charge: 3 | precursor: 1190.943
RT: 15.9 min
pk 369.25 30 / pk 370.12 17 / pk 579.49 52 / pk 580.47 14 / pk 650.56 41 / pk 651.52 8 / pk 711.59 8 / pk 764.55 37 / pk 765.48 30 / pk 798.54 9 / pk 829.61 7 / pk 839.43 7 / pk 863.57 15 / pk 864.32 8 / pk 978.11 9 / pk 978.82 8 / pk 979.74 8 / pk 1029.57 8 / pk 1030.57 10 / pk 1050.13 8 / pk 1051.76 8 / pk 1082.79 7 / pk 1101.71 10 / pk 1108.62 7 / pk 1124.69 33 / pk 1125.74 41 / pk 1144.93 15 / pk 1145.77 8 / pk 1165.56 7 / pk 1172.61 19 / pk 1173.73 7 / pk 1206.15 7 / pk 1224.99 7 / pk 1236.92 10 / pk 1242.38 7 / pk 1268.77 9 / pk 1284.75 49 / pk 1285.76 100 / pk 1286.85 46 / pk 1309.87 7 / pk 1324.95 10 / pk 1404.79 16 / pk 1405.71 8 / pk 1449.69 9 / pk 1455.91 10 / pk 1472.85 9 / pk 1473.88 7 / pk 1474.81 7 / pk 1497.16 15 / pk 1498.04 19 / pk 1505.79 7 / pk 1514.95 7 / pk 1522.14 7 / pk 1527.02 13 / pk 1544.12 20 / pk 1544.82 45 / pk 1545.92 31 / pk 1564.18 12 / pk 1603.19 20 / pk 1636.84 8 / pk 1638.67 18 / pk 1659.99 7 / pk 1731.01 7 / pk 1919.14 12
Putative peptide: GFQLPPASGSSAAISTAPFQAMQTVFN[+0.9840]VNAPLPPR (0.35); or GFQ[+0.9840]LPPASGSSAAISTAPFQAMQTVFNVNAPLPPR (0.30)
Annotated peaks for the leading candidate: y5 = 579.49, b14 = 1284.75, b31(2+) = 1544.82, y10 = 1125.74, y6 = 650.56, y7 = 764.55, y3 = 369.25, b30(2+) = 1497.16, y8 = 863.57, y5 13C = 580.47, b16-17 = 1455.91, b16 = 1472.85, b8 = 798.54, b7 = 711.59, y6 13C = 651.52, y19(2+) = 1050.13, y9 = 978.82, b11 = 1029.57, y10-17 = 1108.62, b16 13C = 1473.88, y30-18(2+) = 1505.79, y30(2+) = 1514.95

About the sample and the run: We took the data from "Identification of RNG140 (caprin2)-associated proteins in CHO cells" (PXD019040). Sample from Rattus norvegicus. The study looks for proteins that associate with the RNA-binding protein RNG140 (caprin2), which is involved in translational regulation. CHO cells stably expressing GFP or RNG140-GFP were immunoprecipitated with anti-GFP, and the co-precipitated proteins were identified by mass spectrometry. Recorded for this sample: strain: CHO; material: cells; genotype: stable expression of RNG140-GFP; treatment: anti-GFP immunoprecipitation; extract: immunoprecipitate, in-gel trypsin digest. The proteins underwent trypsin digestion. Instrument = LTQ Orbitrap Elite. The fragment scans are low resolution (about ±0.5 m/z).